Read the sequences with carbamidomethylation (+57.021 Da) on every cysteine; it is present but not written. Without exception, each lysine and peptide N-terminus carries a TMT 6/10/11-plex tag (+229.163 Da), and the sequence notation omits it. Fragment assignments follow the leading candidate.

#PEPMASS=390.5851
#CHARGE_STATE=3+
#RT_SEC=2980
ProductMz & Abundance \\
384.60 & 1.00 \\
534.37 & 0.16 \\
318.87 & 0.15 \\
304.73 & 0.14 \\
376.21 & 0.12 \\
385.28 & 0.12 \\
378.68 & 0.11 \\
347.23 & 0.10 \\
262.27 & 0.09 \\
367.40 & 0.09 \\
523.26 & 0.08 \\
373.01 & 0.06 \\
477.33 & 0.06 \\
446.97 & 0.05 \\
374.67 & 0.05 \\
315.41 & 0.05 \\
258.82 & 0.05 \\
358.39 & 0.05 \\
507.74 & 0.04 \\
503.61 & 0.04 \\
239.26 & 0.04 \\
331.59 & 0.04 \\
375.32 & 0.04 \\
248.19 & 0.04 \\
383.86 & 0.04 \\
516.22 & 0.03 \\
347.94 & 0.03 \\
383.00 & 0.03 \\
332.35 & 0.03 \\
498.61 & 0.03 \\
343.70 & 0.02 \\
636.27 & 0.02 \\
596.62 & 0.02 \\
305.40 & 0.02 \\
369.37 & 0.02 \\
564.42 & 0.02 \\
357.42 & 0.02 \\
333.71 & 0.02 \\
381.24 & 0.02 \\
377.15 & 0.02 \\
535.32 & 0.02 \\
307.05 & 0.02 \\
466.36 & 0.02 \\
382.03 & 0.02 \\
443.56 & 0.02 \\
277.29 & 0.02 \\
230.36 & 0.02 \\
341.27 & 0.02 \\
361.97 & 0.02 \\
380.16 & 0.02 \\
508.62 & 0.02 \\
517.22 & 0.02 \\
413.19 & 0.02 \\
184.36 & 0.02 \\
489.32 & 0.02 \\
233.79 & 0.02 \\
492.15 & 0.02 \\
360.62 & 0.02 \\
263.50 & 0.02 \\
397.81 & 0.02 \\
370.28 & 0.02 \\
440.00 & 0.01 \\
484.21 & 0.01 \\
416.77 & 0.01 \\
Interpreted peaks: y1 +K (376.21), y2 +T (477.33), y3 +G (534.37), b1 +H (367.40), b3 +VG (523.26), b3++ (262.27), b4 +L (636.27), b4++ (318.87), b5++ +G (347.23), prec-H2O+++ (384.60), y1 isotope (377.15), y3 isotope (535.32)
Plausible peptides:
#1 HVGLGTK - fairly confident
Chemical formula: C47[13C]8H94N12[15N]2O13
Calculated mass: 1168.7334 Da
Precursor error: +0.1 ppm
Matched intensity: 54%
Protein match: Small ribosomal subunit protein uS5 (PAPYR_3438, A0ABQ9YN29)
Species: Paratrimastix pyriformis
Observed mass: 1168.733 Da
Peptide ends: one end was not made by the enzyme
Residues whose order the peaks leave open: V2-G3

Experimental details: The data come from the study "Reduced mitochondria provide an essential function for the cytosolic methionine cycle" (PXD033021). Source organism: Paratrimastix pyriformis. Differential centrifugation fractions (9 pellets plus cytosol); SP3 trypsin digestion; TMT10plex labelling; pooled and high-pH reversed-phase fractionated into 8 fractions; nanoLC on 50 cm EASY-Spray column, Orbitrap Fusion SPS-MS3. Sample details: material: cells; tmt channels: differential centrifugation subcellular fractions (LOPIT). enzyme=trypsin. Note that the data were acquired on Orbitrap Fusion with CID fragmentation. Low-resolution MS/MS; allow 0.5 m/z on fragment masses.